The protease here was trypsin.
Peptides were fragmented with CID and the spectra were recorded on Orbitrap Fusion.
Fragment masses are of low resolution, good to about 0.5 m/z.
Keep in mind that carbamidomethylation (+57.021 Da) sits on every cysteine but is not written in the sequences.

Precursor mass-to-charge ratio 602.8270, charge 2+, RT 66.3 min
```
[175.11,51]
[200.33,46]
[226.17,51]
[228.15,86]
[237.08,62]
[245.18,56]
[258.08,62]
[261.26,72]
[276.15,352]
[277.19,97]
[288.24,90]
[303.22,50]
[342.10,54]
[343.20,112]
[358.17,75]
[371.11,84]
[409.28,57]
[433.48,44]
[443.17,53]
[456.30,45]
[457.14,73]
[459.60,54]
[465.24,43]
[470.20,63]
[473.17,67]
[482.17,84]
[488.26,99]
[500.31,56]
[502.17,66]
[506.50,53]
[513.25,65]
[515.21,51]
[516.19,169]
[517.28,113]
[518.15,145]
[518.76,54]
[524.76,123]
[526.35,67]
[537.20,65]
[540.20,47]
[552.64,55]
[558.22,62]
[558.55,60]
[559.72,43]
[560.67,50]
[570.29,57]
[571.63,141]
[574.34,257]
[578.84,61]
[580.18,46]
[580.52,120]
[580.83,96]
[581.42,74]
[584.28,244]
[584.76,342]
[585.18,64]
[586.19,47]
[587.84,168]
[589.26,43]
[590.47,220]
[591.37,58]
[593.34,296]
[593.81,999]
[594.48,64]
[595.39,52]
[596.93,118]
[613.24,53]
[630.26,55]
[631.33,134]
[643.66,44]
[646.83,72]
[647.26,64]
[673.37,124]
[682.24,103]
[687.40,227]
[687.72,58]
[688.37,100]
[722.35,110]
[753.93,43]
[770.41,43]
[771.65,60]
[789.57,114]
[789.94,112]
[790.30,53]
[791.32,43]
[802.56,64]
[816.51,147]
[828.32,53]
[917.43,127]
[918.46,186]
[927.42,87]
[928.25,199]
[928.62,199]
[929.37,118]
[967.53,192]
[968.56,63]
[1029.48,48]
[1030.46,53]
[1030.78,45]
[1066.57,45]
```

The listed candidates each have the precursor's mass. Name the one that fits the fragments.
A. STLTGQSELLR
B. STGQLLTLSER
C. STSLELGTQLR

C

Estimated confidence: 99%
Peak identities: y1+ (175.11) | y2+ (288.24) | y4+ (517.28) | y5+ (574.34) | y6+ (687.40) | y7+ (816.51) | b3+ (276.15) | b5+ (518.15) | b6+ (631.33) | b9+ (917.43) | b10+ (1030.46) | b3-H2O+ (258.08) | b4-H2O+ (371.11) | b6-H2O+ (613.24) | p-H2O++ (593.81)